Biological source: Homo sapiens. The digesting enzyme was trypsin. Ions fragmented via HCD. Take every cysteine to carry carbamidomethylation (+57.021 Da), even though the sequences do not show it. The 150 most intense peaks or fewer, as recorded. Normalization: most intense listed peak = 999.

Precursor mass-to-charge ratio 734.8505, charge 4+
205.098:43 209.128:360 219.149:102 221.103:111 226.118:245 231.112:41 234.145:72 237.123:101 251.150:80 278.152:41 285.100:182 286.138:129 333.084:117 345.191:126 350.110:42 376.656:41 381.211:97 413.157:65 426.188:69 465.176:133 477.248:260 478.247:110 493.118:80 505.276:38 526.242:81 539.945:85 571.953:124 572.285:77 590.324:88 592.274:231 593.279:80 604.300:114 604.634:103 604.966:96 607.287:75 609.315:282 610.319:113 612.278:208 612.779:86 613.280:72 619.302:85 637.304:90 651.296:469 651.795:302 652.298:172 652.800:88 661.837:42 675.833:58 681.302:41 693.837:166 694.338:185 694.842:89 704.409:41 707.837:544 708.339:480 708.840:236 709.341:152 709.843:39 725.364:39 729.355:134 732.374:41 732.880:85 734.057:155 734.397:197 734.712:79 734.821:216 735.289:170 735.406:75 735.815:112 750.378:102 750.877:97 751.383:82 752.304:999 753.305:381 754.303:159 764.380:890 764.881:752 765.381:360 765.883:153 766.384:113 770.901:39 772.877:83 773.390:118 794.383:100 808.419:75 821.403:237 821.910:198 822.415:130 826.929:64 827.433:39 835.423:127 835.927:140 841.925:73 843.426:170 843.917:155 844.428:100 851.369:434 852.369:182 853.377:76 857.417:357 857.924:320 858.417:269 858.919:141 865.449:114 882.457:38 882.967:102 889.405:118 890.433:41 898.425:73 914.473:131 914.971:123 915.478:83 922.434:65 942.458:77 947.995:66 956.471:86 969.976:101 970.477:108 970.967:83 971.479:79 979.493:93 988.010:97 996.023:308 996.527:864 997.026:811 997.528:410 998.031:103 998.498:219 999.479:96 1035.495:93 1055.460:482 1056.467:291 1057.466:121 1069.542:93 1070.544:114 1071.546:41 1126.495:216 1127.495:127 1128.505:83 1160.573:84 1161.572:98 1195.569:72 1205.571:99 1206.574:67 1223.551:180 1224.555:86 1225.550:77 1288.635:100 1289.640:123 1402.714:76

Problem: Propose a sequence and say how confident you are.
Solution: M[Oxidation]HQICVLHHEIIWPAGFVCDGCLK
Assignment confidence: 99%
Close rivals: -

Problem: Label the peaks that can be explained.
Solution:
| m/z | ion |
|---|---|
| 205.098 | int GF |
| 221.103 | b_2-CH4SO |
| 226.118 | int PAG |
| 251.150 | int LH |
| 285.100 | b_2 |
| 333.084 | int CDG |
| 376.656 | y_6²⁺ |
| 413.157 | b_3 |
| 426.188 | y_7²⁺ |
| 477.248 | y_4 |
| 478.247 | y_4 iso1 |
| 493.118 | int CDGC |
| 526.242 | b_4 |
| 571.953 | b_13³⁺ |
| 572.285 | b_13³⁺ iso1 |
| 592.274 | y_5 |
| 593.279 | y_5 iso1 |
| 604.300 | b_14³⁺ |
| 604.634 | b_14³⁺ iso1 |
| 604.966 | b_14³⁺ iso2 |
| 612.278 | y_11²⁺ |
| 612.779 | y_11²⁺ iso1 |
| 613.280 | y_11²⁺ iso2 |
| 651.296 | b_10²⁺ |
| 651.795 | b_10²⁺ iso1 |
| 652.298 | b_10²⁺ iso2 |
| 652.800 | b_10²⁺ iso3 |
| 707.837 | b_11²⁺ |
| 708.339 | b_11²⁺ iso1 |
| 708.840 | b_11²⁺ iso2 |
| 709.341 | b_11²⁺ iso3 |
| 752.304 | y_6 |
| 753.305 | y_6 iso1 |
| 754.303 | y_6 iso2 |
| 764.380 | b_12²⁺ |
| 764.881 | b_12²⁺ iso1 |
| 765.381 | b_12²⁺ iso2 |
| 765.883 | b_12²⁺ iso3 |
| 851.369 | y_7 |
| 852.369 | y_7 iso1 |
| 853.377 | y_7 iso2 |
| 857.417 | b_13²⁺ |
| 857.924 | b_13²⁺ iso1 |
| 898.425 | b_7 |
| 969.976 | b_16²⁺ |
| 970.477 | b_16²⁺ iso1 |
| 971.479 | b_8-CH4SO |
| 1055.460 | y_9 |
| 1056.467 | y_9 iso1 |
| 1057.466 | y_9 iso2 |
| 1126.495 | y_10 |
| 1127.495 | y_10 iso1 |
| 1128.505 | y_10 iso2 |
| 1223.551 | y_11 |
| 1224.555 | y_11 iso1 |
| 1225.550 | y_11 iso2 |

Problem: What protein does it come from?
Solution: Histone acetyltransferase p300 (EP300, Q09472), residues 1254 to 1277.

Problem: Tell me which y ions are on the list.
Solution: y4, y5, y6, y7, y9, y10 and y11.

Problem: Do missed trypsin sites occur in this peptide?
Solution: No, none.